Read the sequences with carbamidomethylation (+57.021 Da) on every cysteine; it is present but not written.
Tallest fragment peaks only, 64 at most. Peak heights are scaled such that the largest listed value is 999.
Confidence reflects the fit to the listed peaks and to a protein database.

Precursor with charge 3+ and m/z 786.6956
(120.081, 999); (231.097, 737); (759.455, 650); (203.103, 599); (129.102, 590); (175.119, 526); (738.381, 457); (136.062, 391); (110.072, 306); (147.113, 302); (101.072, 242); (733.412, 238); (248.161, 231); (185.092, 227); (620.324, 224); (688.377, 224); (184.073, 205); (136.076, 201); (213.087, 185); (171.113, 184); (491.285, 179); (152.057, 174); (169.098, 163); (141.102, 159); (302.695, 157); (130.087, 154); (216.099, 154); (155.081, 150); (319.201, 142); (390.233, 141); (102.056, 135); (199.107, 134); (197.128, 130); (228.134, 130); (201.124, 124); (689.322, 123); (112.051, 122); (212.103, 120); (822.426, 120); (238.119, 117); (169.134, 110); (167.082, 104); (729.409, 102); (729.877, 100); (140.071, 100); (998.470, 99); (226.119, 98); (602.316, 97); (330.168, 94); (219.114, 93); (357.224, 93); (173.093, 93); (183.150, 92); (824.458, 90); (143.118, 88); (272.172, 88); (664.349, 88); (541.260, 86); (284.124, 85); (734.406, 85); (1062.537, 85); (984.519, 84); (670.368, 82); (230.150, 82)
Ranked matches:
- TEVQFGHAGAFANS(ph)QLETAATK (probable, 90%)
Molecular formula: C99H153N28O37P
Backbone bonds with an ion: 10 of 21
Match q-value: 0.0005
Species: Neurospora crassa
Residues the ladder does not order: T1-E2, Q4-A10, F11-Q15
Peak annotations:
147.113  y1
248.161  y2
319.201  y3
390.233  y4
491.285  y5
620.324  y6
733.412  y7
231.097  b2
330.168  b3
998.470  b10
129.102  y1-H2O
130.087  y1-NH3
230.150  y2-H2O
602.316  y6-H2O
213.087  b2-H2O
203.103  a2
101.072  imm. Q
102.056  imm. E
110.072  imm. H
120.081  imm. F

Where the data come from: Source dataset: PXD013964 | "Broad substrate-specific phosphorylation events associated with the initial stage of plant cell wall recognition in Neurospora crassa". Sample from Neurospora crassa. Recorded for this sample: strain: FGSC 2489; genotype: wild type; medium: Vogel's salts, pre-grown on 2% sucrose; treatment: cellobiose; dose: 0.5%; time: 2 minute; extract: IMAC phosphopeptide enrichment. For digestion, trypsin was used. The mass spectrometer was Q Exactive.